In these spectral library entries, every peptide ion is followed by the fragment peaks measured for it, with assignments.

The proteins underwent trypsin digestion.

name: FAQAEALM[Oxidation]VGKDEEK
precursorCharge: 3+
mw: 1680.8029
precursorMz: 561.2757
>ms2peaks
116.070 (int. 3), 120.081 (int. 63) "imm(F)"
129.102 (int. 43) "y1-H2O", 136.075 (int. 8)
143.108 (int. 5), 147.109 (int. 17)
159.086 (int. 4), 175.123 (int. 19)
183.105 (int. 10), 187.104 (int. 5)
191.118 (int. 21) "a2", 197.128 (int. 2)
201.102 (int. 8) "b2-H2O", 204.133 (int. 3)
215.120 (int. 3), 217.090 (int. 5)
219.113 (int. 11) "b2", 219.135 (int. 9)
244.137 (int. 6), 251.066 (int. 3)
253.148 (int. 4), 258.139 (int. 5)
272.129 (int. 5), 274.188 (int. 100)
288.086 (int. 5), 302.149 (int. 4)
383.154 (int. 4), 389.211 (int. 20)
668.328 (int. 11) "y12 2+", 705.342 (int. 17) "y6"
804.404 (int. 10) "y7", 887.443 (int. 8) "y8-CH4SO"
951.438 (int. 9) "y8", 1000.524 (int. 5) "y9-CH4SO"
1064.522 (int. 6) "y9", 1102.586 (int. 10)
1264.604 (int. 6) "y11", 1271.651 (int. 7) "y12-CH4SO"
1382.676 (int. 9), 1444.698 (int. 7)
1446.685 (int. 15) "y13-NH3"
Chance of being right: 99%

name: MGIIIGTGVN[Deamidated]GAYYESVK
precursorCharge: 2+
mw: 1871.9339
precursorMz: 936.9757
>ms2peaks
103.122 (int. 4), 129.102 (int. 57) "y1-H2O"
147.113 (int. 7) "y1", 156.150 (int. 5)
159.089 (int. 7), 174.160 (int. 56)
189.071 (int. 24) "b2", 199.180 (int. 14) "internal II-CO"
227.175 (int. 8) "internal II", 257.132 (int. 5)
274.159 (int. 9) "a3", 284.196 (int. 13) "internal GII"
302.154 (int. 92) "b3", 333.214 (int. 8) "y3"
370.215 (int. 7), 387.241 (int. 32) "a4"
415.238 (int. 43) "b4", 444.256 (int. 5)
462.258 (int. 10) "y4", 472.258 (int. 5)
481.207 (int. 8), 483.287 (int. 5)
500.328 (int. 6) "a5", 528.315 (int. 4) "b5"
625.322 (int. 18) "y5", 737.344 (int. 5)
763.369 (int. 8), 765.352 (int. 5)
769.379 (int. 4), 781.383 (int. 11)
783.342 (int. 9), 788.383 (int. 21) "y6"
799.393 (int. 11), 801.353 (int. 15)
809.381 (int. 16), 829.354 (int. 7)
837.373 (int. 18), 845.411 (int. 18)
855.399 (int. 11), 857.420 (int. 5)
873.407 (int. 20), 874.903 (int. 15)
891.421 (int. 21), 916.439 (int. 51) "y8"
1013.447 (int. 6) "y9-H2O", 1031.467 (int. 69) "y9"
1130.536 (int. 14) "y10", 1187.561 (int. 38) "y11"
1288.606 (int. 22) "y12", 1327.607 (int. 17) "y13-H2O"
1345.628 (int. 100) "y13", 1440.705 (int. 14) "y14-H2O"
1458.712 (int. 39) "y14", 1591.746 (int. 7)
1635.771 (int. 9), 1653.784 (int. 17)
1681.802 (int. 7), 1701.802 (int. 10)
1720.804 (int. 6), 1729.793 (int. 9)
1765.803 (int. 25), 1800.844 (int. 18)
1817.842 (int. 13), 1853.893 (int. 8)
Chance of being right: 99%